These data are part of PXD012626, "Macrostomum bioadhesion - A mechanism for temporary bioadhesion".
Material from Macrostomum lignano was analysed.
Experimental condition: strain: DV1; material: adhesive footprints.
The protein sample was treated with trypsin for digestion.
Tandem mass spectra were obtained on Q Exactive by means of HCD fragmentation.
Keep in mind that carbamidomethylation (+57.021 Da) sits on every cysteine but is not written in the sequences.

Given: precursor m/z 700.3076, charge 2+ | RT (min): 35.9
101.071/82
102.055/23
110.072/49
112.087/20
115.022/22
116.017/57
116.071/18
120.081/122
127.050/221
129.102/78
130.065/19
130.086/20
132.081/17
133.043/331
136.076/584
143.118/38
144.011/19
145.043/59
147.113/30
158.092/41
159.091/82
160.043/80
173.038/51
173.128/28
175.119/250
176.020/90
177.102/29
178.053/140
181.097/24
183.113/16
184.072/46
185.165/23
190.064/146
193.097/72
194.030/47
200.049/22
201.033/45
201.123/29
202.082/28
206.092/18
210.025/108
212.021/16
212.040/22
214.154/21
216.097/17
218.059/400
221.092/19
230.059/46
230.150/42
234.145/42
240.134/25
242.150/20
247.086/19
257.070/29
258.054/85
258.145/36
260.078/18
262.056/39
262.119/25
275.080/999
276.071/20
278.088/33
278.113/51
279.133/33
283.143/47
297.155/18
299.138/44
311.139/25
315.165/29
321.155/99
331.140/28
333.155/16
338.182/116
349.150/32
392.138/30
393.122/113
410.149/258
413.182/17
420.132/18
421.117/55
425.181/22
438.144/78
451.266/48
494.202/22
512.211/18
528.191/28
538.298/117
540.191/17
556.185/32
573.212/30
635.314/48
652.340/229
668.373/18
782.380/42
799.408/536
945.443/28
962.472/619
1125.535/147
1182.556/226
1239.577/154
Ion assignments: y1 = 175.119 | y2 = 338.182 | y3 = 451.266 | y4 = 538.298 | y5 = 652.340 | y6 = 799.408 | y7 = 962.472 | y8 = 1125.535 | y9 = 1182.556 | y10 = 1239.577 | b2 = 218.059 | b3 = 275.080 | b4 = 438.144 | y1-NH3 = 158.092 | y2-NH3 = 321.155 | y5-NH3 = 635.314 | y6-NH3 = 782.380 | y7-NH3 = 945.443 | b2-H2O = 200.049 | b3-H2O = 257.070 | b4-H2O = 420.132 | a1 = 133.043 | a2 = 190.064 | a3 = 247.086 | a4 = 410.149 | int(SI-CO) = 173.128 | int(SI-H2O) = 183.113 | int(NS-H2O) = 184.072 | int(GY-CO) = 193.097 | int(SI) = 201.123 | int(NS) = 202.082 | int(GY) = 221.092 | int(FN) = 262.119 | int(GGY) = 278.113 | int(YF-CO) = 283.143 | int(NSI-H2O) = 297.155 | int(YF) = 311.139 | int(NSI) = 315.165 | int(FNS-H2O) = 331.140 | int(FNS) = 349.150 | int(YFN) = 425.181 | int(YFNS) = 512.211 | imm. R-NH3 = 112.087 | imm. F = 120.081 | imm. Y = 136.076
Leading candidate: CGGYYFNSIYR - 0.99
Mods: only the fixed ones
Elemental formula: C64H86N16O18S
Theoretical neutral mass: 1398.6027 Da
Precursor mass error: -1.4 ppm
Explained intensity: 72%
Bonds covered: 10 of 10
Precursor neutral mass: 1398.601 Da
Order taken from the database: none